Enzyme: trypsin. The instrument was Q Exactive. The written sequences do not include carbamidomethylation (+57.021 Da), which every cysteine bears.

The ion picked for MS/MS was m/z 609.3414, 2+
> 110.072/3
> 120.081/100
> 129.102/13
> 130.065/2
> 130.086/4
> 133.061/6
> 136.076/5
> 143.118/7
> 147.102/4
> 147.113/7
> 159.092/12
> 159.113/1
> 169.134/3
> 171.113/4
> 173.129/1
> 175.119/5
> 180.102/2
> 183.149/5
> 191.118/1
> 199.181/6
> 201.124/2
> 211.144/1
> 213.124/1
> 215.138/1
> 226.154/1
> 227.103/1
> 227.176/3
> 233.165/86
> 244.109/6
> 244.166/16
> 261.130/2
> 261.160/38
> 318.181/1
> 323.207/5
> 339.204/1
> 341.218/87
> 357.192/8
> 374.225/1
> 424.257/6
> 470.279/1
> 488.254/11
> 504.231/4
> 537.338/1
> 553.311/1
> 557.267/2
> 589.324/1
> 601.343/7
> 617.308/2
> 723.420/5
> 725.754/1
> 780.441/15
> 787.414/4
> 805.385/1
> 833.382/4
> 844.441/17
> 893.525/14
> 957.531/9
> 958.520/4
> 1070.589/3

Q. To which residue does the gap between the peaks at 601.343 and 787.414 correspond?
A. Delta = 186.071; match: tryptophan (W) (residue mass 186.079).

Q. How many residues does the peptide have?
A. It contains 10 residues.

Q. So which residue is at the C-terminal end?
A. K (lysine).

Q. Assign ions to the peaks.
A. 147.113 is y1+, 244.166 is y2+, 341.218 is y3+, 488.254 is y4+, 601.343 is y5+, 787.414 is y6+, 844.441 is y7+, 957.531 is y8+, 261.160 is b2+, 129.102 is y1-H2O+, 130.086 is y1-NH3+, 226.154 is y2-H2O+, 323.207 is y3-H2O+, 424.257 is y4-CH4SO+, 537.338 is y5-CH4SO+, 723.420 is y6-CH4SO+, 780.441 is y7-CH4SO+, 893.525 is y8-CH4SO+, 233.165 is a2+, 143.118 is internal LG-CO, 171.113 is internal LG, 199.181 is internal LL-CO, 227.176 is internal LL, 244.109 is internal GW, 357.192 is internal LGW, 470.279 is internal LLGW, 504.231 is internal GWLM[Oxidation], 120.081 is imm. F, 159.092 is imm. W

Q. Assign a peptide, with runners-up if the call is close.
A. FLLGWLM[Oxidation]PPK (0.99)

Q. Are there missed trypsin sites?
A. There are none.

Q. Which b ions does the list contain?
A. b2.

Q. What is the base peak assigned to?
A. m/z 120.081 is assigned as imm. F, that is, the immonium ion of phenylalanine.

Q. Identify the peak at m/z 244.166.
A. Peak at m/z 244.166, assigned y2+: the last 2 residues (PK), charge 1+.